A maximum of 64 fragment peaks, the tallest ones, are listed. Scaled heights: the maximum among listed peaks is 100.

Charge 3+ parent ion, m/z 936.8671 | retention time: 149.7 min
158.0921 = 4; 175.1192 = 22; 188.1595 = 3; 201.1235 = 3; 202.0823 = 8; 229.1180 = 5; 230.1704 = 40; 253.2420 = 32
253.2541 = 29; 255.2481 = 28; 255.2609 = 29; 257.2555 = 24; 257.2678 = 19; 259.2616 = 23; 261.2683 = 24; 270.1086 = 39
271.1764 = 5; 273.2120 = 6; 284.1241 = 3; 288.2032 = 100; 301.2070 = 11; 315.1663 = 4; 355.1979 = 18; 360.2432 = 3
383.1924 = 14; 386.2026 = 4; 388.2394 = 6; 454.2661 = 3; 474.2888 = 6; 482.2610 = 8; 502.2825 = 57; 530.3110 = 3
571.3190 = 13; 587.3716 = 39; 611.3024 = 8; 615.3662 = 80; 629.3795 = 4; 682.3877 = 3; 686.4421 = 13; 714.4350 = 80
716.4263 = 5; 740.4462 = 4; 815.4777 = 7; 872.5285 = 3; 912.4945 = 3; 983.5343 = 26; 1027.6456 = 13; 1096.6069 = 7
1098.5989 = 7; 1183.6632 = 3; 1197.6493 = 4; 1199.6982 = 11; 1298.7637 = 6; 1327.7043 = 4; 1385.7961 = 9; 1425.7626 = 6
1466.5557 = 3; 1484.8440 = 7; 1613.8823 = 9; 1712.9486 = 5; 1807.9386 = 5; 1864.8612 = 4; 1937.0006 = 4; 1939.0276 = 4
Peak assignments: 158.0921 is y1-NH3, 175.1192 is y1, 201.1235 is internal-DI-CO, 202.0823 is internal-SN, 229.1180 is internal-DI, 230.1704 is whole tag, 270.1086 is internal-PGD, 271.1764 is y2-NH3, 273.2120 is a1, 284.1241 is internal-PAD, 288.2032 is y2, 301.2070 is b1, 315.1663 is internal-SNL, 360.2432 is a2, 383.1924 is internal-PGDI, 386.2026 is y3-NH3, 388.2394 is b2, 474.2888 is a3, 482.2610 is internal-PGDIV, 502.2825 is b3, 530.3110 is internal-GDK[+229.1629], 571.3190 is y5, 587.3716 is a4, 611.3024 is internal-PGDIVE, 615.3662 is b4, 629.3795 is internal-VGDK[+229.1629], 686.4421 is a5, 714.4350 is b5, 983.5343 is b8, 1027.6456 is y7, 1199.6982 is y9, 1298.7637 is y10, 1385.7961 is y11
Peptide call: [+229.1629]-ASNLVPGDIVEVSVGDK[+229.1629]VPADIR (0.99)
Modified residues: a TMT 6/10/11-plex tag on the N-terminus and a TMT 6/10/11-plex tag on K17
Molecular formula: C118[13C]8H212N30[15N]2O39
Calculated mass: 2807.5799 Da
Precursor error: -0.1 ppm
Share of listed intensity explained: 67%
Bonds covered: 13 of 22
Source protein: Calcium-transporting ATPase (MGAL_10B034809, A0A8B6G4E0)
Position in protein: 142-164
Organism: Mytilus galloprovincialis

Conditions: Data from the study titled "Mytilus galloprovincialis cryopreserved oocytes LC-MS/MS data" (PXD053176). Species of origin: Mytilus galloprovincialis. Sample details: material: oocytes; multiplexed conditions: seawater control, DMSO 1.5 M, ethylene glycol 1.5 M, each cryoprotectant with flash freezing or monitored slow freezing; fraction: 4. Protease used: trypsin. Acquired on LTQ Orbitrap Elite.